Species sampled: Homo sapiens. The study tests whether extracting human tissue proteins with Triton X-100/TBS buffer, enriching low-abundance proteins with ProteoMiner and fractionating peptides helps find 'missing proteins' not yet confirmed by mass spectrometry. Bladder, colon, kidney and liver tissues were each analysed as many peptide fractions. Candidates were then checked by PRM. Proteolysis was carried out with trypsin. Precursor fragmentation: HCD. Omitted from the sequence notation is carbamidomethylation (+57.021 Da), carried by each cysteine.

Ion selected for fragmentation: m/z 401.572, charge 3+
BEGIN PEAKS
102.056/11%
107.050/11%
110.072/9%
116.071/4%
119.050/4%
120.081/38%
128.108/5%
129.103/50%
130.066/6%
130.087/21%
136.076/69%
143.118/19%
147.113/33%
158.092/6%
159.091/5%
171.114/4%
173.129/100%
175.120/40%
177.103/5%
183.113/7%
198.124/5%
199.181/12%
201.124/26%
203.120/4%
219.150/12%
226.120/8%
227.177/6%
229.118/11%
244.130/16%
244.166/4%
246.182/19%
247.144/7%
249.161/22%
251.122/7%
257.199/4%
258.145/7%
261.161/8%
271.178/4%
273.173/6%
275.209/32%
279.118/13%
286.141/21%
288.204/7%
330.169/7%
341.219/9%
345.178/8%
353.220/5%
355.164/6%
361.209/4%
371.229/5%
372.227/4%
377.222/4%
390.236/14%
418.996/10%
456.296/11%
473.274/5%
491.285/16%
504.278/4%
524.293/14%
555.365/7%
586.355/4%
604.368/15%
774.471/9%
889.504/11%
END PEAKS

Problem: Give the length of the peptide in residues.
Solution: 11 residues in total.

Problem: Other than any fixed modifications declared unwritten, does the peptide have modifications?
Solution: Yes. Modification list: deamidation on N9.

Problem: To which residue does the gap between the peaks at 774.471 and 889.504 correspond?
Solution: The step is 115.033; aspartate (D) has residue mass 115.027 and matches it.

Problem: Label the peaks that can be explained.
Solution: {"y1 +K": 147.113, "y2 +K": 275.209, "y3 +N(deam)": 390.236, "y4 +T": 491.285, "y5 +L": 604.368, "y7 +GI": 774.471, "y8 +D": 889.504, "b2 +SL": 201.124, "y1-H2O": 129.103, "y1-NH3": 130.087, "y2-H2O": 257.199, "y3-H2O": 372.227, "y4-H2O": 473.274, "y5-H2O": 586.355, "b2-H2O": 183.113, "a2": 173.129, "internal-IDG": 286.141, "internal-LTN(deam)": 330.169, "internal-TN(deam)K": 345.178}

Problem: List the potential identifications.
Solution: SLIDGILTN(deam)KK (confidence 99%)

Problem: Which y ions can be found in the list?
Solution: y1, y2, y3, y4, y5, y7 and y8.

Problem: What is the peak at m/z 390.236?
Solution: The annotation at m/z 390.236 is y3, which stands for the last 3 residues (NKK), charge 1+.